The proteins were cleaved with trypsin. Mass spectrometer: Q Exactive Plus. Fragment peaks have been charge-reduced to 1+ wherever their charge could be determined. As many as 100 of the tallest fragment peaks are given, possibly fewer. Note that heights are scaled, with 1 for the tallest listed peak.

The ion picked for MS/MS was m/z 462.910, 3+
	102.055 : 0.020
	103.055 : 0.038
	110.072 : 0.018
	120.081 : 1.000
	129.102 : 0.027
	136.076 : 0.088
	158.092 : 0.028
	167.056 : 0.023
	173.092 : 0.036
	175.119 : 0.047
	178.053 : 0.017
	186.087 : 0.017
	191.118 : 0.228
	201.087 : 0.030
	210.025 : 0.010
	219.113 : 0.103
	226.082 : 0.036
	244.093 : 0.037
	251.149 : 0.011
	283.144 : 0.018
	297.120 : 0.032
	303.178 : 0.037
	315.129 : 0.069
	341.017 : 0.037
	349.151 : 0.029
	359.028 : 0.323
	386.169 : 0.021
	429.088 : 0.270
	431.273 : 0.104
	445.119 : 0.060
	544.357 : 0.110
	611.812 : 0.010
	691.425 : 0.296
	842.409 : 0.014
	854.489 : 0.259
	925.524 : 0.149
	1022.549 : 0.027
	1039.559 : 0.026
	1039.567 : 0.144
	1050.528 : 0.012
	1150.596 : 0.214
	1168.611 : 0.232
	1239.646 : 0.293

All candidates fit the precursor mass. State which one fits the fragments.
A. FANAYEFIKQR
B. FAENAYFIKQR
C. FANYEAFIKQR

Option B, FAENAYFIKQR. The b and y ion matches total 8 for A, 11 for B and 8 for C.

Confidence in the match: firm
Ions assigned: 175.12 is y1; 303.18 is y2; 431.27 is y3; 544.36 is y4; 691.43 is y5; 854.49 is y6; 925.52 is y7; 1039.57 is y8; 1168.61 is y9; 1239.65 is y10; 219.11 is b2; 158.09 is y1-NH3; 1022.55 is y8-NH3; 1150.60 is y9-H2O; 611.81 is y10-NH3++; 191.12 is a2; 173.09 is int. AE-CO; 186.09 is int. NA; 201.09 is int. AE; 226.08 is int. EN-H2O; 244.09 is int. EN; 297.12 is int. AEN-H2O; 315.13 is int. AEN; 349.15 is int. NAY; 386.17 is int. AENA; 102.06 is immonium E; 120.08 is immonium F; 136.08 is immonium Y